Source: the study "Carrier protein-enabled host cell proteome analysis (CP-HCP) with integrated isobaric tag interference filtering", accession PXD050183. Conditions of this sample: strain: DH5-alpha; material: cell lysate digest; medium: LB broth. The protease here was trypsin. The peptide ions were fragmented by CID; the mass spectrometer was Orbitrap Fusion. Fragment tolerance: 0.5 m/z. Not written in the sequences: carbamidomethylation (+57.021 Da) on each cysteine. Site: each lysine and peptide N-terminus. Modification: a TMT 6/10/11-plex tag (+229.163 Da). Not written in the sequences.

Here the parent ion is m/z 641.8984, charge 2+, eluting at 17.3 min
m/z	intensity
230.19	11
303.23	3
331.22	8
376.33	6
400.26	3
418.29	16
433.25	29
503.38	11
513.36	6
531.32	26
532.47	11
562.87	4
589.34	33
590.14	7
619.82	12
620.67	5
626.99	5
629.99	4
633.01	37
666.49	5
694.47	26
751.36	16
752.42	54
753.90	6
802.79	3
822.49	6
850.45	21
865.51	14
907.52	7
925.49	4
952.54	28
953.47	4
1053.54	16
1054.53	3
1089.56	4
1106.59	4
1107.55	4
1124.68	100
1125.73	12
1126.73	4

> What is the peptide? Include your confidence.
TSIYGVGK [very strong]

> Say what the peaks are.
376.33 [y1], 433.25 [y2], 589.34 [y4], 752.42 [y5], 865.51 [y6], 952.54 [y7], 331.22 [b1], 418.29 [b2], 531.32 [b3], 694.47 [b4], 751.36 [b5], 850.45 [b6], 907.52 [b7], 400.26 [b2-H2O], 513.36 [b3-H2O], 303.23 [a1], 503.38 [a3], 822.49 [a6], 633.01 [p-H2O 2+], 590.14 [y4 iso1], 953.47 [y7 iso1]

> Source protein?
Small ribosomal subunit protein uS13 (rpsM, P0A7T1), residues 20 to 27.